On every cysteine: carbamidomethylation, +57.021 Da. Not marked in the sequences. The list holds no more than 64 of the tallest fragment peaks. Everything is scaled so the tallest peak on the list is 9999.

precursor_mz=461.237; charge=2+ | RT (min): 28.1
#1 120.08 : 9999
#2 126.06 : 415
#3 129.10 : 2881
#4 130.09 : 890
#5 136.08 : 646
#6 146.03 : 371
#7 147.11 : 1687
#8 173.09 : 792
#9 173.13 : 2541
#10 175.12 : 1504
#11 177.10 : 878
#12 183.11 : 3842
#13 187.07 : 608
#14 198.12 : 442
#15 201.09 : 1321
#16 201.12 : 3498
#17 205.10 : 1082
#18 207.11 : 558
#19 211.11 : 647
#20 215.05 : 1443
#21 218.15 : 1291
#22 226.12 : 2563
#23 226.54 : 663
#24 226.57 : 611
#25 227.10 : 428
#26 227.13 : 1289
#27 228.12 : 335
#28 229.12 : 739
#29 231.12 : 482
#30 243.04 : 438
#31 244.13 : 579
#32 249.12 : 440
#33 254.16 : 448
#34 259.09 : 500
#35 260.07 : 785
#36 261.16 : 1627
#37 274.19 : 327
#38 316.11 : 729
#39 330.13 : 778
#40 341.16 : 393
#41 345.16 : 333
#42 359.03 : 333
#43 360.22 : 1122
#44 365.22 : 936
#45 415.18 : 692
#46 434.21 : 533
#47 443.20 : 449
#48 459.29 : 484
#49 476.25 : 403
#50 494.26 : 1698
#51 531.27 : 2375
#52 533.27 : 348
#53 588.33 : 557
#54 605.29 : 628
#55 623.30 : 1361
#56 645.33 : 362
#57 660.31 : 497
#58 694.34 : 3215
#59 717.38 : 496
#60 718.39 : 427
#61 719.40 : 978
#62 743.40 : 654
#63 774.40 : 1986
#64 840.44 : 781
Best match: FGEEVVNK (0.99)
Formula: C41H64N10O14; Calculated mass: 920.4603 Da; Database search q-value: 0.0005; Measured neutral mass: 920.459 Da
Identified fragments:
m/z 120.08: F immonium
m/z 129.10: y1-H2O
m/z 774.40: y7
m/z 147.11: y1
m/z 261.16: y2
m/z 360.22: y3
m/z 205.10: b2
m/z 130.09: y1-NH3
m/z 177.10: a2
m/z 316.11: GEE internal
m/z 415.18: GEEV internal
m/z 244.13: y2-NH3
m/z 588.33: y5
m/z 717.38: y6
m/z 459.29: y4

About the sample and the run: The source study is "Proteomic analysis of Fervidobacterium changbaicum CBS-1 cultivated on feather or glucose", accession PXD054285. Species: Fervidobacterium changbaicum. Sample conditions: strain: CBS-1; genome: CP026721. Protease: trypsin. The instrument in this experiment was Orbitrap Exploris 480.